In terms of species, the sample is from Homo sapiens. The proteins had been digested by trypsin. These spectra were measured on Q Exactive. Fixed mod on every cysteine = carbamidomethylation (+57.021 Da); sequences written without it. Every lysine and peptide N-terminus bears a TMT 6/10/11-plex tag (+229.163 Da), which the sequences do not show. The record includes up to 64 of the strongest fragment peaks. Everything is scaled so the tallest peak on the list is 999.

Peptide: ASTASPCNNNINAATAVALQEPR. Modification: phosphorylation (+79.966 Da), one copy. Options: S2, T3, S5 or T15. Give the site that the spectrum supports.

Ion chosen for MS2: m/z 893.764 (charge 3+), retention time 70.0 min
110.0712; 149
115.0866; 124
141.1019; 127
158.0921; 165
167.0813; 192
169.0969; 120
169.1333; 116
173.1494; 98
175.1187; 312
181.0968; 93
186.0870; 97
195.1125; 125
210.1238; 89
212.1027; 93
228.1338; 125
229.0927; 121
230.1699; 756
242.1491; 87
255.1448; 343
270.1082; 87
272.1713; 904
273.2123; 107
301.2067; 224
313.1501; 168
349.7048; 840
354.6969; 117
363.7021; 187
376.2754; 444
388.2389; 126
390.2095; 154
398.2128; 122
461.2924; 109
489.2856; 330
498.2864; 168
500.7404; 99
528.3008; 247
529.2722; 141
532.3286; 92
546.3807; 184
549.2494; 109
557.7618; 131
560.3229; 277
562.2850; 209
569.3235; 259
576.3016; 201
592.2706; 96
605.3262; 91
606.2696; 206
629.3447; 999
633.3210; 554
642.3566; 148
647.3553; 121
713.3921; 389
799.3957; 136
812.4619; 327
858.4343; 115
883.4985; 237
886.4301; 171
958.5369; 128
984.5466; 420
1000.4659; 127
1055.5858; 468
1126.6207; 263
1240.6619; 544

Site assignment: S5 (ASTAS(+79.97)PCNNNINAATAVALQEPR). Ion evidence (b3+ at 489.2856 and b4+ at 560.3229) fits S5, not T3. Take b2+ at 388.2389, b3+ at 489.2856 and b4+ at 560.3229: this evidence fits S5 and not S2. With the modification on S5 there is a fit to y9+ at 984.5466, y10+ at 1055.5858 and y12+ at 1240.6619; with it on T15 there is not.

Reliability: almost certain
Peak assignments: y1+ 175.1187 | y2+ 272.1713 | y4+ 529.2722 | y5+ 642.3566 | y6+ 713.3921 | y7+ 812.4619 | y8+ 883.4985 | y9+ 984.5466 | y10+ 1055.5858 | y10++ 528.3008 | y11+ 1126.6207 | y12+ 1240.6619 | b1+ 301.2067 | b2+ 388.2389 | b3+ 489.2856 | b4+ 560.3229 | y1-NH3+ 158.0921 | y2-NH3+ 255.1448 | b5-H3PO4+ 629.3447 | b7-H3PO4+ 886.4301 | b8-H3PO4+ 1000.4659 | a1+ 273.2123 | a3+ 461.2924 | a4+ 532.3286 | int(NA) 186.0870 | int(NI) 228.1338 | int(NN) 229.0927 | int(LQ) 242.1491 | whole tag 230.1699